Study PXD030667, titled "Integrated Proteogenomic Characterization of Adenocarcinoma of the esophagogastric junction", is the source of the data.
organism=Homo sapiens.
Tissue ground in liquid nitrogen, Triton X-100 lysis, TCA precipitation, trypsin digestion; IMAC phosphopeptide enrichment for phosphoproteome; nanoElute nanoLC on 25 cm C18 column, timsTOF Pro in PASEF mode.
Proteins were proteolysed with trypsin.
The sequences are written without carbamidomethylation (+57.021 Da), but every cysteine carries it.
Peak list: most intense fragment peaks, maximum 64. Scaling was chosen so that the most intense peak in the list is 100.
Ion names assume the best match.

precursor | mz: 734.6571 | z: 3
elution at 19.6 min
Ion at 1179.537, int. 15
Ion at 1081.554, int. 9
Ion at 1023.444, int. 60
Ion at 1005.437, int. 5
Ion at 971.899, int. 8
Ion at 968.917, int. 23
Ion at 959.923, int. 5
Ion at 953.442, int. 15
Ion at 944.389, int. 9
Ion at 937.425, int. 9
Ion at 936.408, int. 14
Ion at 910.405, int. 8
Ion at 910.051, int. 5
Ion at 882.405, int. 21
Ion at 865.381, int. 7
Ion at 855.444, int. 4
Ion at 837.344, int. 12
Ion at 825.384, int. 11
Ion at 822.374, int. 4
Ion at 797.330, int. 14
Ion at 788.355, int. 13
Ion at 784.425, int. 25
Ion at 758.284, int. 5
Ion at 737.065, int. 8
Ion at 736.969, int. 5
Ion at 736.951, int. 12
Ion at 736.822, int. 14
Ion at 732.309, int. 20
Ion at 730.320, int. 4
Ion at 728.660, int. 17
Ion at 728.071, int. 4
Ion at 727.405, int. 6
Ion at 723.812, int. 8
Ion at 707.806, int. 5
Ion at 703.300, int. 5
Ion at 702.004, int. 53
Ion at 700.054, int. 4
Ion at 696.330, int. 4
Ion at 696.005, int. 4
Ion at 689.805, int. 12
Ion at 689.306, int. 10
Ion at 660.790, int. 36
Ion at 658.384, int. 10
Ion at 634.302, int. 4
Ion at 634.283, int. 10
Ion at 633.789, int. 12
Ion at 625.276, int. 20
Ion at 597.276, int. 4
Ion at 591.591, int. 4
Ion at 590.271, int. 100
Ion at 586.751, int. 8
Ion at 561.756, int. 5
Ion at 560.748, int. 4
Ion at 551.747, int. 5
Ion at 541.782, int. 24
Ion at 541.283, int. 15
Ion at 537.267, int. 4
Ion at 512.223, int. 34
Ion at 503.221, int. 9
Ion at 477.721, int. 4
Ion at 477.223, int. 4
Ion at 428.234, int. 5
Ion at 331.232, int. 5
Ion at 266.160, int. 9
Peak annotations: 331.23 y3 +ALK | 658.38 y8 | 825.38 y9 +S(+79.97) | 882.41 y10 +G | 953.44 y11 +A | 477.22 y11^2+ | 1179.54 y13 +PE | 590.27 y13^2+ | 633.79 y14^2+ +S | 968.92 y22^2+ | 266.16 b2 +KH | 865.38 b9 | 936.41 b10 +A | 1023.44 b11 +S | 512.22 b11^2+ | 560.75 b12^2+ +P | 625.28 b13^2+ +E | 660.79 b14^2+ +A | 689.31 b15^2+ +G | 971.90 b22^2+ | 727.41 y9-98 | 784.43 y10-98 | 428.23 y11-98^2+ | 1081.55 y13-98 | 541.28 y13-98^2+ | 959.92 y22-18^2+ | 1005.44 b11-18 | 503.22 b11-18^2+ | 551.75 b12-18^2+ | 723.81 b16-98^2+ | 702.00 p-98^3+ | 728.66 p-18^3+ | 477.72 y11^2+ isotope | 689.81 b15^2+ isotope
Match: KHPGGGESDASPEAGS(+79.97)GGGGVALK
ID confidence: high
Elemental formula: C87H141N28O37P
Mass error: -11.6 ppm
Share of listed intensity explained: 72%
Taxon: Homo sapiens
Stretches of unproven order: K1-H2, P3-D9, G17-V21, L23-K24